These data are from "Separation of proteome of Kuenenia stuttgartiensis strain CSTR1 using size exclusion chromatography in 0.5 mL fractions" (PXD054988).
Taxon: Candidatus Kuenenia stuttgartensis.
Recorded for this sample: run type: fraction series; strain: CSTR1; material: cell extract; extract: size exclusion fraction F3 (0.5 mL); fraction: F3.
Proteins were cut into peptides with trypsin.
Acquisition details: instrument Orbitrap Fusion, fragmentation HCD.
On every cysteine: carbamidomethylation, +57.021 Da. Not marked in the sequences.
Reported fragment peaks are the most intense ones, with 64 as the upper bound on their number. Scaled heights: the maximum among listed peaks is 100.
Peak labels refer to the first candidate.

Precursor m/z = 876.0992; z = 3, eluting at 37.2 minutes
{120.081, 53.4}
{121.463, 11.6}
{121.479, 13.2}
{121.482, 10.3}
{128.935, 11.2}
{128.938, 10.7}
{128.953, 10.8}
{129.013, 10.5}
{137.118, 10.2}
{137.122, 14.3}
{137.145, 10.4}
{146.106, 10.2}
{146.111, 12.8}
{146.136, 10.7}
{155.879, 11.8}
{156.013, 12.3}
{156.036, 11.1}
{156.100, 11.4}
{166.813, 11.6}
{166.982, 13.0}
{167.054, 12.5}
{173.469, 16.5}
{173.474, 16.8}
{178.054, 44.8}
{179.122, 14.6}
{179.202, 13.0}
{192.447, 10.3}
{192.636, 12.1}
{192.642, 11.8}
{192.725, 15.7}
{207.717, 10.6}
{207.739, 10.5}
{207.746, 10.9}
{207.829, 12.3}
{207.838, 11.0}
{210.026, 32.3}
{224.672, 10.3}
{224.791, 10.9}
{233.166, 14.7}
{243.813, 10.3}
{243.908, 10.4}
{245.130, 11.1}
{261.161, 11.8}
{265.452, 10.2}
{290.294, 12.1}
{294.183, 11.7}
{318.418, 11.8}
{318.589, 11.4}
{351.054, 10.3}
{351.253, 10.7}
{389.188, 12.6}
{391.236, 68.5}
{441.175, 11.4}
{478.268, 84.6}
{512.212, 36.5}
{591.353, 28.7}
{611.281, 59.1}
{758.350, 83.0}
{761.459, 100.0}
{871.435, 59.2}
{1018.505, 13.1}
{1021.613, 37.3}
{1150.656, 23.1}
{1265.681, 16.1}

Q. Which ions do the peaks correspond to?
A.
m/z 294.183: y2
m/z 391.236: y3
m/z 478.268: y4
m/z 591.353: y5
m/z 761.459: y7
m/z 1021.613: y9
m/z 1150.656: y10
m/z 1265.681: y11
m/z 441.175: b4
m/z 512.212: b5
m/z 611.281: b6
m/z 758.350: b7
m/z 871.435: b8
m/z 1018.505: b9
m/z 233.166: int FI-CO
m/z 245.130: int PF
m/z 261.161: int FI
m/z 120.081: immonium F

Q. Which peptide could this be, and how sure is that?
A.
#1 SSHEAVFIFDNNDEFLGLISPFK | firm

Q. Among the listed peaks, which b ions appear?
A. b4, b5, b6, b7, b8 and b9.

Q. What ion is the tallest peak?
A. m/z 761.459 corresponds to y7, i.e. the last 7 residues (GLISPFK), charge 1+.

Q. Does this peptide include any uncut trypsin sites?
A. None.